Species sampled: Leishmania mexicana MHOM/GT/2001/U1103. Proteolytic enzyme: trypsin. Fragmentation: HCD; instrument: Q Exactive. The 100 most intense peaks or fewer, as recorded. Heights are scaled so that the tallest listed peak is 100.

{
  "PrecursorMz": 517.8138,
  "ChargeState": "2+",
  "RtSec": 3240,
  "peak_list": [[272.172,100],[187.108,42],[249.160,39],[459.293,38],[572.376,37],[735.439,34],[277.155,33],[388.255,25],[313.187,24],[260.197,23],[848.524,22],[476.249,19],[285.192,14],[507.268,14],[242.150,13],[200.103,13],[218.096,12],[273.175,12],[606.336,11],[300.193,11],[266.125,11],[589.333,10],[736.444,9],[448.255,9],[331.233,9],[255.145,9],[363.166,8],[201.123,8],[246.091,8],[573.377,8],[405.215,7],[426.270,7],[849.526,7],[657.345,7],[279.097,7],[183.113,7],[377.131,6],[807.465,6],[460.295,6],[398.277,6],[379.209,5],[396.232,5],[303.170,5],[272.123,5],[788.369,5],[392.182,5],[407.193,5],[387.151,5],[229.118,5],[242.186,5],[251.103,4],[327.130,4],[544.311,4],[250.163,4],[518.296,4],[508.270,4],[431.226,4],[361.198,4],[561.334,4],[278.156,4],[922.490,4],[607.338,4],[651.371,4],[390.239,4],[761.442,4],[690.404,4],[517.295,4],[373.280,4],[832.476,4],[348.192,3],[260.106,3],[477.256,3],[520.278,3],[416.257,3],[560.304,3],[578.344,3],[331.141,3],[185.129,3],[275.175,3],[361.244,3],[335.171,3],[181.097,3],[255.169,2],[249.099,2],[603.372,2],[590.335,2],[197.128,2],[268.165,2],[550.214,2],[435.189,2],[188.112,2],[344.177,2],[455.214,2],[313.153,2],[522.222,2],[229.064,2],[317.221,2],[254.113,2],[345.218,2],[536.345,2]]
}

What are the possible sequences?
#1 SVLYIAGALK [near certain]

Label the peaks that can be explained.
187.108 (b2) | 188.112 (b2 M+1) | 200.103 (int AGA) | 242.150 (int IAG) | 242.186 (y2-18) | 260.197 (y2) | 300.193 (b3) | 313.187 (int IAGA) | 331.233 (y3) | 348.192 (int YIA) | 388.255 (y4) | 390.239 (int LYI) | 405.215 (int YIAG) | 416.257 (y8-17^2) | 459.293 (y5) | 460.295 (y5 M+1) | 572.376 (y6) | 573.377 (y6 M+1) | 735.439 (y7) | 736.444 (y7 M+1) | 848.524 (y8) | 849.526 (y8 M+1)
Another precursor seems to contribute: LDGVDYLLK [z=2] - 229.118 (b2) | 373.280 (y3) | 536.345 (y4) | 651.371 (y5) | 807.465 (y7) | 922.490 (y8)